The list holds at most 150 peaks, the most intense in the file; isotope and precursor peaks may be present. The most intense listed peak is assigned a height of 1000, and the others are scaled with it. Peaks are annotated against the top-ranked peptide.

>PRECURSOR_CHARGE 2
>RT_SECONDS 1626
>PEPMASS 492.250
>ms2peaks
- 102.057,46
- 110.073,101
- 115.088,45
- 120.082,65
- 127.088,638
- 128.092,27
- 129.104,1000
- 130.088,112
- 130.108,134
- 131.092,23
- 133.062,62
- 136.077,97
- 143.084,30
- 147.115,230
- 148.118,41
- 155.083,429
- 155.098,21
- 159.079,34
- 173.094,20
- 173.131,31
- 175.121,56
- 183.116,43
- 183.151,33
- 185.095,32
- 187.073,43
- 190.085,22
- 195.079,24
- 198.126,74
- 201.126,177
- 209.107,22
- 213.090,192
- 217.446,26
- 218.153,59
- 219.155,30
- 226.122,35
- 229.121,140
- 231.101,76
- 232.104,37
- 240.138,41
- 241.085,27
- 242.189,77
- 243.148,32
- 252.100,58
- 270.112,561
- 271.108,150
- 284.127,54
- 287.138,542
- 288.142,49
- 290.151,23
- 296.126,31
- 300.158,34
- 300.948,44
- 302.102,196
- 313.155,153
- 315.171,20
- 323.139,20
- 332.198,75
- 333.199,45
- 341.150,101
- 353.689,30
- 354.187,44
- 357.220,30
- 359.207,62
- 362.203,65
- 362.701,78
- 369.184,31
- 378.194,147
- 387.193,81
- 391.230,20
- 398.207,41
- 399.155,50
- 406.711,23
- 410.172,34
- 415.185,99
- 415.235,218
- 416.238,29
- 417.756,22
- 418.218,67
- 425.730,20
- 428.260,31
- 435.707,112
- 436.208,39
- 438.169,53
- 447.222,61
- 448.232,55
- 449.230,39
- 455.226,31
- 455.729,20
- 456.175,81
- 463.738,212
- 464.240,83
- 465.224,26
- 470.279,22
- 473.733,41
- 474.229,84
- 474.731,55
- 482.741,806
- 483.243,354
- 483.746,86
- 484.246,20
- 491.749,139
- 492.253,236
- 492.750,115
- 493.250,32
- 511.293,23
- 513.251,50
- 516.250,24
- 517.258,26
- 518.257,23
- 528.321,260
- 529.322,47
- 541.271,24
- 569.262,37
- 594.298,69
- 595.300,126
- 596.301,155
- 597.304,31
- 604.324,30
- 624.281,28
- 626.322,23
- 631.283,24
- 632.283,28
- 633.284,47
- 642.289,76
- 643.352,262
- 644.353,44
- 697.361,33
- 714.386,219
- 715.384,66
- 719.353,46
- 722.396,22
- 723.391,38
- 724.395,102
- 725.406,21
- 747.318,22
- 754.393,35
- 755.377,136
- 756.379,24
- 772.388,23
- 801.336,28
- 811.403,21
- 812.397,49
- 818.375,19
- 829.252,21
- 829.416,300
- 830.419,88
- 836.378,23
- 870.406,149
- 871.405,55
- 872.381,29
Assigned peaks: y2 (271.11) | y4 (513.25) | y5 (642.29) | y6 (755.38) | y6^2 (378.19) | y7 (870.41) | y7^2 (435.71) | b2 (229.12) | b7^2 (425.73) | y5-H2O (624.28) | y6-H2O^2 (369.18) | a2 (201.13) | p^2 (492.25) | immonium E (102.06) | immonium H (110.07) | y7^2 iso1 (436.21) | p^2 iso1 (492.75) | p^2 iso2 (493.25) | y6 iso1 (756.38) | y7 iso1 (871.41)
Peptide call: IDLENKHD, highly likely
Modifications: none
Chemical formula: C41H66N12O16
Calculated mass: 982.4720 Da
Intensity explained: 14%
Bonds covered: 6 of 7
From protein: HPr kinase/phosphorylase (hprK, A0AB35FYP4)
Protein positions: 313-320
Protein's organism: Leuconostoc gelidum
Measured neutral mass: 982.485 Da
Residues whose order the peaks leave open: N5-K6

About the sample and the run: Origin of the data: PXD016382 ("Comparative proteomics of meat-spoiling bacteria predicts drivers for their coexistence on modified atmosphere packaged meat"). Protease for the digest: trypsin. MS/MS on Q Exactive HF-X, fragmentation by HCD.